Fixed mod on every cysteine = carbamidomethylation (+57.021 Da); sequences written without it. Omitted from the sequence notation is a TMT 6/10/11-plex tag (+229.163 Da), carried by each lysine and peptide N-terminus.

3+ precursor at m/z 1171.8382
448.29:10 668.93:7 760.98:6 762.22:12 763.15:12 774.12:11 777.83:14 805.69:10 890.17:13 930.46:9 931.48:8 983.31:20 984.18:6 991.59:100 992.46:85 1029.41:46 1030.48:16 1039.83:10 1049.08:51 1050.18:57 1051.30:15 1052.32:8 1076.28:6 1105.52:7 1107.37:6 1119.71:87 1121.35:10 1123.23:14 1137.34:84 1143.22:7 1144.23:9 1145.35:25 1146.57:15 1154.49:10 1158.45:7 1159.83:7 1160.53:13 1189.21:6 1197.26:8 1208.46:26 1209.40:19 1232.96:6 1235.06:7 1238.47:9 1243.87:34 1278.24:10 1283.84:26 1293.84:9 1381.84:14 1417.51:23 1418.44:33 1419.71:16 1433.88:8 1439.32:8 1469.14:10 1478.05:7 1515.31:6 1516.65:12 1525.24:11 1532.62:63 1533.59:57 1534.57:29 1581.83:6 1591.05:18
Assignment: DNEGDGLVDCLDPDCCLQSACQNSLLCR
Reliability: 0.99
PTMs: only the fixed ones | Error: -0.3 ppm | Explained intensity: 32% | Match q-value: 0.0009 | Protein: Teneurin-2 (Tenm2, Q9WTS5) | Position in protein: 843-870 | Species: Mus musculus
Peak labels:
448.29,y3
668.93,y11++
762.22,y6
930.46,b7
991.59,y16++
1029.41,b8
1030.48,b8 isotope
1039.83,y17-H2O++
1049.08,y17++
1105.52,y18++
1121.35,y9
1197.26,b19++
1208.46,y10
1209.40,y10 isotope
1232.96,b20++
1417.51,b11
1532.62,b12

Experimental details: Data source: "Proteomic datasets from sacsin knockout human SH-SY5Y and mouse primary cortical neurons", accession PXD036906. Species sampled: Mus musculus. Digestion of the proteins employed trypsin. The technique used to fragment the peptides was CID. Expect fragment mass errors of up to 0.5 m/z.